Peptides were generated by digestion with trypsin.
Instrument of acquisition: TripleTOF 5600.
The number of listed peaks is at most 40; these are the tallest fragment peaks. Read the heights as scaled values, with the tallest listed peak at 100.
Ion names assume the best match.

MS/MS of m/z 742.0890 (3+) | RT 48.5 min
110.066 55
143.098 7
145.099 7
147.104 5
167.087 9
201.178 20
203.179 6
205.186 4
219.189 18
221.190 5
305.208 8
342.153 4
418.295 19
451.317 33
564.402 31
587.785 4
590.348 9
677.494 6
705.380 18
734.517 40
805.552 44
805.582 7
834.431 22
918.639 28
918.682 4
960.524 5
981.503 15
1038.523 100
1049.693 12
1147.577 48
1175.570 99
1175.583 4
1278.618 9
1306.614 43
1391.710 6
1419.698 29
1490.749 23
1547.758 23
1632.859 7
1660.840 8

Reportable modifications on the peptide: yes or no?
Reportable modification: yes; an iTRAQ 8-plex tag on the N-terminus and an iTRAQ 8-plex tag on K15.

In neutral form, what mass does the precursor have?
From (m/z − 1.00728) × 3 we get 2223.245 Da.

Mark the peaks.
451.317 -> y1, 564.402 -> y2, 677.494 -> y3, 734.517 -> y4, 805.552 -> y5, 918.639 -> y6, 1049.693 -> y7, 418.295 -> b1, 590.348 -> b3, 705.380 -> b4, 834.431 -> b5, 981.503 -> b6, 1038.523 -> b7, 1175.570 -> b8, 1306.614 -> b9, 1419.698 -> b10, 1490.749 -> b11, 1547.758 -> b12, 1660.840 -> b13, 1147.577 -> a8, 1278.618 -> a9, 1391.710 -> a10, 1632.859 -> a13

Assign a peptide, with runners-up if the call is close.
[iTRAQ8plex]-LGDDEFGHMLAGILK[iTRAQ8plex] (near certain, 99%)

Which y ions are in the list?
y1, y2, y3, y4, y5, y6 and y7.

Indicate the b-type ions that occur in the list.
b1, b3, b4, b5, b6, b7, b8, b9, b10, b11, b12 and b13.

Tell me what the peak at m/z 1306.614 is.
At m/z 1306.614 the ion is b9, which denotes the first 9 residues (LGDDEFGHM), charge 1+.

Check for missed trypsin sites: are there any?
Missed cleavages: none.